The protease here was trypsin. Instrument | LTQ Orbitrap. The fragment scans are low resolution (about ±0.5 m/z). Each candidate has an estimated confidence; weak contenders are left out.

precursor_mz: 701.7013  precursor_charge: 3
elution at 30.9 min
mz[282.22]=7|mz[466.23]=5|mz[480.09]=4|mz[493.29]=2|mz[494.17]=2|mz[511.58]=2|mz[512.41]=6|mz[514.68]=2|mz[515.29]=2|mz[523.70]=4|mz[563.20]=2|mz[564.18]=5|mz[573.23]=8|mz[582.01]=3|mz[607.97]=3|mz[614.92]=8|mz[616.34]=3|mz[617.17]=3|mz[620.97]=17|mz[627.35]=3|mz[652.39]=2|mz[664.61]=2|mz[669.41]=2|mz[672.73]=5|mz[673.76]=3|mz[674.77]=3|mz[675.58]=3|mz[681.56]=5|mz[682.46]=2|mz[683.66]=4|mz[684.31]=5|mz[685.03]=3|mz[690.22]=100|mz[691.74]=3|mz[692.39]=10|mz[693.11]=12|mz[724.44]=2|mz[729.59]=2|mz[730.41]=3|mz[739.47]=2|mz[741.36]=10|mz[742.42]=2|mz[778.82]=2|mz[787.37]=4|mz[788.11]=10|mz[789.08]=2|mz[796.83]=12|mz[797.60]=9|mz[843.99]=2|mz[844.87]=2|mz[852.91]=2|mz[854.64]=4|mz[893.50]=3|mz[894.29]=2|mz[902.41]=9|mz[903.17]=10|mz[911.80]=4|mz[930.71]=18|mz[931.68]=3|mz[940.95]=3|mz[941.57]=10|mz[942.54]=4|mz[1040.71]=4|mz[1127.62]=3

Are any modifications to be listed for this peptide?
Yes, it bears a heavy SILAC label on K7 and a heavy SILAC label on R19.

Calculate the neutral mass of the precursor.
That works out to 2102.082 Da: (m/z − 1.00728) × 3.

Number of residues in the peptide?
Length: 19 residues.

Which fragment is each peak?
282.22  y2
512.41  y4
582.01  b11^2+
620.97  y17^3+
627.35  y5
681.56  y12^2+
741.36  y6
796.83  b15^2+ or y14^2+
854.64  y7
902.41  y16^2+ or b17-18^2+
930.71  y17^2+
941.57  y8
942.54  y8 13C
1040.71  y9
1127.62  y10

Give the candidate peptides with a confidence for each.
QDGPLPK(+6)PHSVSLNDTETR(+6), 99%